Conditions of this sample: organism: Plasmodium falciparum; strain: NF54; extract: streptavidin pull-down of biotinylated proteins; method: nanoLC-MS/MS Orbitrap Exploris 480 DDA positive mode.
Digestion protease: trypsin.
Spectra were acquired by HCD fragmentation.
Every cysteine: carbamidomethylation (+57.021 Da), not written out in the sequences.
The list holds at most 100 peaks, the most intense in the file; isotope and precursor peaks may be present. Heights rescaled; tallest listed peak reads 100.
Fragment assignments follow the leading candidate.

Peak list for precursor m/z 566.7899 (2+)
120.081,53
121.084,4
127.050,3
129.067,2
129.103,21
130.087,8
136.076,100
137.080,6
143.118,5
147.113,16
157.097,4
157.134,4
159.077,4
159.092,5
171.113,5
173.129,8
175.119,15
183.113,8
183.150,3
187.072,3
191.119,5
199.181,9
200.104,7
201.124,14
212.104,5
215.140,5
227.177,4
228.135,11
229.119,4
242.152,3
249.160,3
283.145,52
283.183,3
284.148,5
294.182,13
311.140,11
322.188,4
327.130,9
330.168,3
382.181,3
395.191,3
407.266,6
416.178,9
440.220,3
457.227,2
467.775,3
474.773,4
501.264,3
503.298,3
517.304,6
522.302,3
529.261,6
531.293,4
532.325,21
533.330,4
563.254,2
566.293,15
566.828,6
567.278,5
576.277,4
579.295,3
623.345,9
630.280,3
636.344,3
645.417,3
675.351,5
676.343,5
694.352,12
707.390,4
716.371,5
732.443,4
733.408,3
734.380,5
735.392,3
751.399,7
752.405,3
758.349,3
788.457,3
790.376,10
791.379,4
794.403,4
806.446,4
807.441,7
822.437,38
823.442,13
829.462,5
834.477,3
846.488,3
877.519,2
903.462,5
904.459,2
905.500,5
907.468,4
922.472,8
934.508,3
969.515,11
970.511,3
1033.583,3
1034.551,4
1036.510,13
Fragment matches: 147.11 y1, 294.18 y2, 407.27 y3, 522.30 y4, 623.35 y5, 751.40 y6, 822.44 y7, 969.52 y8, 311.14 b2, 382.18 b3, 129.10 y1-H2O, 130.09 y1-NH3, 734.38 y6-NH3, 283.15 a2, 200.10 internal-AQ, 201.12 internal-DI-CO, 229.12 internal-DI, 330.17 internal-TDI, 416.18 internal-AQTD, 120.08 immonium F, 136.08 immonium Y, 121.08 immonium F 13C, 137.08 immonium Y 13C, 284.15 a2 13C, 752.41 y6 13C, 823.44 y7 13C, 970.51 y8 13C
Peptide call: YFAQTDIFK (confidence 0.99)
PTMs: none
Chemical formula: C55H77N11O15
Precursor mass error: +4.6 ppm
Explained intensity: 54%
Precursor neutral mass: 1131.565 Da
Order not shown by the fragments: none